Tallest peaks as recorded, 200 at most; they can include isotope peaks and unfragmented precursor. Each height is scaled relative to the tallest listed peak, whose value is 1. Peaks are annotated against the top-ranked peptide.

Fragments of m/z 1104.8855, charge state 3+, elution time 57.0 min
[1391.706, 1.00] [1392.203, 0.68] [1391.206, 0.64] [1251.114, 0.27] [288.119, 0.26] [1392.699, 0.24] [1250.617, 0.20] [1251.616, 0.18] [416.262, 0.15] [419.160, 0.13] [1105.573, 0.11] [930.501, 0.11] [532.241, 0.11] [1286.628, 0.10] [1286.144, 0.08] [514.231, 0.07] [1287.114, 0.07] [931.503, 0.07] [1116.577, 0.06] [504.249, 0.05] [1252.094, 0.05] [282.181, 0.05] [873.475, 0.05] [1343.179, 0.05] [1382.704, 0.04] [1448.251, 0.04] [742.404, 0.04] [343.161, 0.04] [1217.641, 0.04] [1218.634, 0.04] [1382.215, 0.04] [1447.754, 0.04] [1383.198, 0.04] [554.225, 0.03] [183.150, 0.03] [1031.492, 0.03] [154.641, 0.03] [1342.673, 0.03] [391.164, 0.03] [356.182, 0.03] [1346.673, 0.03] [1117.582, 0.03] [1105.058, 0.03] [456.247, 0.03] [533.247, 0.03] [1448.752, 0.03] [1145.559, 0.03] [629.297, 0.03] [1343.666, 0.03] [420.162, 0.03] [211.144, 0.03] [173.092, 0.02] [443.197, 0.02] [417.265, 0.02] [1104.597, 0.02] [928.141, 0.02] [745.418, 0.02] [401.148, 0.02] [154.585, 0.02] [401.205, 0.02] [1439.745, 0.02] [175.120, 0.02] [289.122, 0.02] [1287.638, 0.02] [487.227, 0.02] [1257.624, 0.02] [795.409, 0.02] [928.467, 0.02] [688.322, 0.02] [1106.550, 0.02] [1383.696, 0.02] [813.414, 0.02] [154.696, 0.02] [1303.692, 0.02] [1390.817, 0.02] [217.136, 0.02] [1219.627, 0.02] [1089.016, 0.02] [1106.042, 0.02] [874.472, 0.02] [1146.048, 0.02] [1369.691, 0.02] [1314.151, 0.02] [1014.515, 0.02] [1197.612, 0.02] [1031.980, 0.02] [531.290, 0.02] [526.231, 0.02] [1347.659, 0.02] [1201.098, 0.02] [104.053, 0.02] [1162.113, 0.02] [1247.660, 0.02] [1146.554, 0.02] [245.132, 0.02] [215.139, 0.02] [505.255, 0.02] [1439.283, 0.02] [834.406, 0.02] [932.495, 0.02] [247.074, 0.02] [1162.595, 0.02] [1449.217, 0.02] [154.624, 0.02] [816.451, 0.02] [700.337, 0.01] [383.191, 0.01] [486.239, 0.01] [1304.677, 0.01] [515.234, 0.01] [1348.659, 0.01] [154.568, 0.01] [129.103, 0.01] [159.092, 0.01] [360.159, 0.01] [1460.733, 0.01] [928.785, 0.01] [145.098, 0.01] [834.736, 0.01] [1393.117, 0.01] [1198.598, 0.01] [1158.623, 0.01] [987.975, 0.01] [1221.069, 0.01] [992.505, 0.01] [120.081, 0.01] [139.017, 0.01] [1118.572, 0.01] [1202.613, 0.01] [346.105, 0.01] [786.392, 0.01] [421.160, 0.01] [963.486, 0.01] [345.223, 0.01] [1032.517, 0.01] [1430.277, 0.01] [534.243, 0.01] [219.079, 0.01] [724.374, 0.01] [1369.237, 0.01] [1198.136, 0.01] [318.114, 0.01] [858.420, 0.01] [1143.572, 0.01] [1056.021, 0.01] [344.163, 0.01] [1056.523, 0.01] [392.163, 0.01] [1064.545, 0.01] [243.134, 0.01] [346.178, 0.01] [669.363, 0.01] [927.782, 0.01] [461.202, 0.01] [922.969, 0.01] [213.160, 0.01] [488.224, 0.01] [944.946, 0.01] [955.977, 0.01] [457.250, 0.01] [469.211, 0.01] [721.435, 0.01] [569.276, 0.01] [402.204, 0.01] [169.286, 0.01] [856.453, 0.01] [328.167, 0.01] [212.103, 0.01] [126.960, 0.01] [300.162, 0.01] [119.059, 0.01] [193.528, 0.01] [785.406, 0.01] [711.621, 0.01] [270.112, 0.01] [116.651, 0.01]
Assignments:
175.120 y1
345.223 y3
416.262 y4
531.290 y5
745.418 y7
816.451 y8
873.475 y9
930.501 y10
1116.577 y11
1217.641 y12
987.975 y19²⁺
1031.492 y20²⁺
1089.016 y21²⁺
1145.559 y22²⁺
1250.617 y24²⁺
1286.144 y25²⁺
1342.673 y26²⁺
1391.206 y27²⁺
1447.754 y28²⁺
173.092 b2
288.119 b3
419.160 b4
532.241 b5
629.297 b6
813.414 b8
856.453 y9-NH3
1382.215 y27-H2O²⁺
270.112 b3-H2O
401.148 b4-H2O
514.231 b5-H2O
724.374 b7-H2O
795.409 b8-H2O
145.098 a2
391.164 a4
504.249 a5
183.150 int. LP-CO
211.144 int. LP
215.139 int. TI
217.136 int. ML-CO
219.079 int. SM
245.132 int. ML
247.074 int. DM
282.181 int. PIA
318.114 int. ADM
360.159 int. DML
401.205 int. ATID
104.053 imm. M
120.081 imm. F
159.092 imm. W
289.122 b3 iso1
402.204 int. ATID iso1
417.265 y4 iso1
420.162 b4 iso1
505.255 a5 iso1
515.234 b5-H2O iso1
533.247 b5 iso1
874.472 y9 iso1
931.503 y10 iso1
1117.582 y11 iso1
1218.634 y12 iso1
1219.627 y12 iso2
1251.114 y24²⁺ iso1
1251.616 y24²⁺ iso2
1343.179 y26²⁺ iso1
1382.704 y27-H2O²⁺ iso1
1383.198 y27-H2O²⁺ iso2
1383.696 y27-H2O²⁺ iso3
1391.706 y27²⁺ iso1
1392.203 y27²⁺ iso2
1392.699 y27²⁺ iso3
1448.251 y28²⁺ iso1
1448.752 y28²⁺ iso2
Peptide matches:
  TADMLPIAPILDSMGFSALETWGGATIDAGLR and a sodium ion in place of a proton (+21.982 Da), position not fixed by the fragments [0.90]
Source protein: Methylmalonyl-CoA carboxytransferase (Amuc_2034, B2UP73); Protein's organism: Akkermansia muciniphila; Measured neutral mass: 3311.635 Da

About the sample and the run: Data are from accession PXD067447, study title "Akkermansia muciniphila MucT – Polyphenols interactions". The sample originates from Akkermansia muciniphila ATCC BAA-835. The sample: strain: MucT (ATCC BAA-835); material: cells; medium: basal medium; treatment: vehicle control; time: 12 h. Protease used: trypsin. Spectra were recorded on Orbitrap Exploris 480 using HCD fragmentation.